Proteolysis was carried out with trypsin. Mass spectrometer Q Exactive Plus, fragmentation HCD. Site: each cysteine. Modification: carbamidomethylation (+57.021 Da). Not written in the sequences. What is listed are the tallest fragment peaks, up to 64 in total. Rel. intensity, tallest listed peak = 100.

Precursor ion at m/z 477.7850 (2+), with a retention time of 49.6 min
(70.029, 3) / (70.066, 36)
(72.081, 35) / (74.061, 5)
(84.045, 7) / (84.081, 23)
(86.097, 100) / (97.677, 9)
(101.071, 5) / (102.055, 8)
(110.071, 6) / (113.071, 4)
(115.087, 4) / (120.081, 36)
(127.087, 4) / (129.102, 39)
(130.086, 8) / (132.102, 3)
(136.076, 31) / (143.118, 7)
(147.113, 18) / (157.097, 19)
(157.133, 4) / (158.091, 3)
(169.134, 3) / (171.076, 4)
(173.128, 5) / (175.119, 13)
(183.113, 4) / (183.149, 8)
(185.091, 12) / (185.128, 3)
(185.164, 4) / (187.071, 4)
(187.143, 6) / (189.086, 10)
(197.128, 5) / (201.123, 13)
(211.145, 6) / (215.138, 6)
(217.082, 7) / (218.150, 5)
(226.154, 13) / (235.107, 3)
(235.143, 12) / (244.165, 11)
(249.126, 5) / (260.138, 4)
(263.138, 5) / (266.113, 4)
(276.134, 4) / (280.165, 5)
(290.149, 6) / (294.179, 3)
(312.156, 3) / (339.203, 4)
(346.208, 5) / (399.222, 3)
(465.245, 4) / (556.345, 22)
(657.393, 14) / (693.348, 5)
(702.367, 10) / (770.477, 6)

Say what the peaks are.
m/z 147.113: y1 +K
m/z 218.150: y2 +A
m/z 346.208: y3 +Q
m/z 556.345: y5 +PL
m/z 657.393: y6 +T
m/z 770.477: y7 +L
m/z 185.091: b2 +SP
m/z 399.222: b4 +LT
m/z 129.102: y1-H2O
m/z 130.086: y1-NH3
m/z 201.123: y2-NH3
m/z 280.165: b3-H2O
m/z 157.097: a2
m/z 339.203: internal-PLQ
m/z 70.066: imm P
m/z 74.061: imm T
m/z 84.045: imm Q-NH3
m/z 84.081: imm K-NH3
m/z 86.097: imm L/I
m/z 101.071: imm Q

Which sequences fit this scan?
SPLTPLQAK (99%)